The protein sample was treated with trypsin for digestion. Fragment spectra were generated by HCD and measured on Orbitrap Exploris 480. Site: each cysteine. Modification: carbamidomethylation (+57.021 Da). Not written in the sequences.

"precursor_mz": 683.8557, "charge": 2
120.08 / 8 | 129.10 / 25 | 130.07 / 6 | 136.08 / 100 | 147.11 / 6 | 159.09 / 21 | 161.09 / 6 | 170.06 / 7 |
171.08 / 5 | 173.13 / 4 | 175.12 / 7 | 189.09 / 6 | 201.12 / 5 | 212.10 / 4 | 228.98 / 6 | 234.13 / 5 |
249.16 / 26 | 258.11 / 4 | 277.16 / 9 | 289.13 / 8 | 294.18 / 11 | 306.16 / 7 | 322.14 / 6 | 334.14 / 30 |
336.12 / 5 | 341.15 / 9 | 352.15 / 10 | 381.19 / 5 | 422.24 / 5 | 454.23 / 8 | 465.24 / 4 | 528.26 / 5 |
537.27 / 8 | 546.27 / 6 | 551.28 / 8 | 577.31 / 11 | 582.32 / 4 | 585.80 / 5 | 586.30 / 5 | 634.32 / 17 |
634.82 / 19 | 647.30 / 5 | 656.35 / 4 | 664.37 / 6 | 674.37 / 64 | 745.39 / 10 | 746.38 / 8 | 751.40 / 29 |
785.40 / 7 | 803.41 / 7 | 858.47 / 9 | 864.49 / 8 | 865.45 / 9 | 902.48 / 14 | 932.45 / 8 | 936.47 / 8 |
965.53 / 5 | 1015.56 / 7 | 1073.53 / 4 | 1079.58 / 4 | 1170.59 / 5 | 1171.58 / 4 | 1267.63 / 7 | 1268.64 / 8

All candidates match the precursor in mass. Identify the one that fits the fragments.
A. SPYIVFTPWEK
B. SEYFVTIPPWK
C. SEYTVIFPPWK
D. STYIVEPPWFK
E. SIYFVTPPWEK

It's D: STYIVEPPWFK.

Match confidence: confident
Annotated peaks: 120.08 = imm(F), 129.10 = y1-H2O, 136.08 = imm(Y), 147.11 = y1, 159.09 = imm(W), 161.09 = a2, 171.08 = b2-H2O, 189.09 = b2, 277.16 = y2-NH3, 294.18 = y2, 334.14 = b3-H2O, 352.15 = b3, 381.19 = internal-PPW, 465.24 = b4, 528.26 = internal-PPWF, 577.31 = y4, 674.37 = y5, 785.40 = y6-H2O, 803.41 = y6, 902.48 = y7, 1015.56 = y8, 1073.53 = b9